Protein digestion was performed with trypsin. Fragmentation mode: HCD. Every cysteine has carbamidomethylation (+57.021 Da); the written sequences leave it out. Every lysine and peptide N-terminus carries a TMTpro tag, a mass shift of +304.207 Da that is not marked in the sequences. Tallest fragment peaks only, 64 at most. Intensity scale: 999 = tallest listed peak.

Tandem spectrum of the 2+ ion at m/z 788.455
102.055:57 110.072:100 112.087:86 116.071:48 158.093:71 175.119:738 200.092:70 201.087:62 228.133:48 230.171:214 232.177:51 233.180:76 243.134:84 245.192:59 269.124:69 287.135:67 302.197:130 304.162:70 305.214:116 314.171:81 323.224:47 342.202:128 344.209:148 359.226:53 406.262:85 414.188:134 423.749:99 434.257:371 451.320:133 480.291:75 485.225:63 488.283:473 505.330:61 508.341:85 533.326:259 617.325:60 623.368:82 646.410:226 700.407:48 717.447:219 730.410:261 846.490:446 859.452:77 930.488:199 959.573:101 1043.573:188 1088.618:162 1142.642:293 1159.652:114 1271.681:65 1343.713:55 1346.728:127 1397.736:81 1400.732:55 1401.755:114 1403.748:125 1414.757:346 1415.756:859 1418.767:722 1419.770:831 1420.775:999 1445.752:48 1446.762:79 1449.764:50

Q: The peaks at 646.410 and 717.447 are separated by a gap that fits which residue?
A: The step is 71.037; alanine (A) has residue mass 71.037 and matches it.

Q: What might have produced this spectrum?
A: EVLAELEALER, probability 90%

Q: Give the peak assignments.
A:
102.06,immonium E
112.09,immonium R-NH3
158.09,y1-NH3
175.12,y1
201.09,internal AE
243.13,internal EL
287.14,y2-NH3
304.16,y2
305.21,tag ion
314.17,internal LAE
406.26,a1
434.26,b1
488.28,y4
505.33,a2
533.33,b2
617.33,y5
646.41,b3
717.45,b4
730.41,y6
846.49,b5
859.45,y7
930.49,y8
959.57,b6
1043.57,y9
1088.62,b7
1142.64,y10
1159.65,b8

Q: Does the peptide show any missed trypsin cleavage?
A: No missed sites.

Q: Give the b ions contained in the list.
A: b1, b2, b3, b4, b5, b6, b7 and b8.